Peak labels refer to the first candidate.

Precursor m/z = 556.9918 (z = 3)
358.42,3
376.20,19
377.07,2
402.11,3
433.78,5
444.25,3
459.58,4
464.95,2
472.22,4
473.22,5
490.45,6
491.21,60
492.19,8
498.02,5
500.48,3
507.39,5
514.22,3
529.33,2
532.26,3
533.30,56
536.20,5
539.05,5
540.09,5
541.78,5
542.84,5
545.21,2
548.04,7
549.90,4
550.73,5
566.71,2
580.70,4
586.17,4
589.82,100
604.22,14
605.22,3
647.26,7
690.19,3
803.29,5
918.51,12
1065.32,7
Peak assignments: b8^2+ at 589.82, y2 at 491.21, b7^2+ at 533.30, y1 at 376.20, y3 at 604.22, b6 at 918.51, y2 isotope at 492.19, b9^2+ at 647.26, b7 at 1065.32, y5^2+ at 433.78, b5 at 803.29, y2-H2O at 473.22, b6^2+ at 459.58, y3-H2O at 586.17, y3 isotope at 605.22, b4 at 690.19, b5^2+ at 402.11, y1 isotope at 377.07
Putative peptide: [TMT6plex]-LAEFIDFLDK[TMT6plex]
How sure: near certain, 99%
Elemental formula: C74[13C]8H127N13[15N]2O21
Backbone bonds with an ion: 6 of 9
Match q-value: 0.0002
Species: Mus musculus
Order taken from the database: L1-F4

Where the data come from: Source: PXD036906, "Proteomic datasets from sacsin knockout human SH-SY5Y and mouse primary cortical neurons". Sampled organism(s): Mus musculus. Digestion of the proteins employed trypsin. The fragmentation method was CID. Fragments were measured at unit resolution, so match them within 0.5 m/z.